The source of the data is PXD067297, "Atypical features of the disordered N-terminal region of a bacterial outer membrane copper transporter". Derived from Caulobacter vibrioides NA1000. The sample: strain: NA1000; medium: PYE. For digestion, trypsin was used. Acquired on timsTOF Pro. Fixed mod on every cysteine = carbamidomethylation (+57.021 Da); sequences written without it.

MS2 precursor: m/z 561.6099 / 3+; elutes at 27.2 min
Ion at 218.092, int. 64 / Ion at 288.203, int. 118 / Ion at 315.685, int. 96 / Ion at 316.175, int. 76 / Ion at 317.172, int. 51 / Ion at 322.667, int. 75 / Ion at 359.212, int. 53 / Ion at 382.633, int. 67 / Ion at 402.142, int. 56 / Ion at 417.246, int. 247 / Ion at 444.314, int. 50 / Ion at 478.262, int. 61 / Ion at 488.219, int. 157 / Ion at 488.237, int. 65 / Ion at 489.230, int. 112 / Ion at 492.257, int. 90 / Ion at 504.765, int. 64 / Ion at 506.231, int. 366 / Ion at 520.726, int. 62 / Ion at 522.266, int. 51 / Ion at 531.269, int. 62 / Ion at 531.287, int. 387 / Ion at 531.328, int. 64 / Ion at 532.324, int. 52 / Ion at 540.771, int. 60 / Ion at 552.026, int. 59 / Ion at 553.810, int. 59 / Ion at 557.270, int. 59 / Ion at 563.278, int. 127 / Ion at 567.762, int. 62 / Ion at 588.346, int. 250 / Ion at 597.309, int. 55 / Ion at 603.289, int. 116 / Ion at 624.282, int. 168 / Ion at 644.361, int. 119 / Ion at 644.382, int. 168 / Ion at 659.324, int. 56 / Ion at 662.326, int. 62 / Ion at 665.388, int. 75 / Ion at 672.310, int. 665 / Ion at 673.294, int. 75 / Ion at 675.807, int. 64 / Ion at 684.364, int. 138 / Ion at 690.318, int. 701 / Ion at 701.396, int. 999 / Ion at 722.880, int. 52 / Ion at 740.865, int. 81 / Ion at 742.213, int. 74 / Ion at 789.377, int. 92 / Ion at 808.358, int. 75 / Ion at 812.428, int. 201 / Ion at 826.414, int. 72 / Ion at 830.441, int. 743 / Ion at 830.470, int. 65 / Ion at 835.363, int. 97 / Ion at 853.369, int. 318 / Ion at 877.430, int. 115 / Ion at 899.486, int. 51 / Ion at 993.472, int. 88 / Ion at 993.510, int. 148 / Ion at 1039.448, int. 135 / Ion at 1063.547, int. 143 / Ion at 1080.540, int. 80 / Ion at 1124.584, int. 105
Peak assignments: 288.203 -> y2; 316.175 -> b3-H2O; 417.246 -> y3; 488.219 -> b5-H2O; 506.231 -> b5; 531.287 -> y4; 540.771 -> y9(2+); 567.762 -> b11-H2O(2+); 603.289 -> b6; 644.382 -> y5; 662.326 -> a7; 672.310 -> b7-H2O; 684.364 -> y6-NH3; 690.318 -> b7; 701.396 -> y6; 812.428 -> y7-H2O; 830.441 -> y7; 835.363 -> b8-H2O; 853.369 -> b8; 993.510 -> y8; 1039.448 -> b10; 1080.540 -> y9
Candidate sequences:
- HPVGDPSYEGLNEIR (prob. 0.99)
Modified residues: none; Formula: C73H111N21O25; Error: +1.1 ppm; Bonds covered: 9 of 14; Protein: histidine kinase (cckA, A0A0H3C8Q4); Protein's organism: Caulobacter vibrioides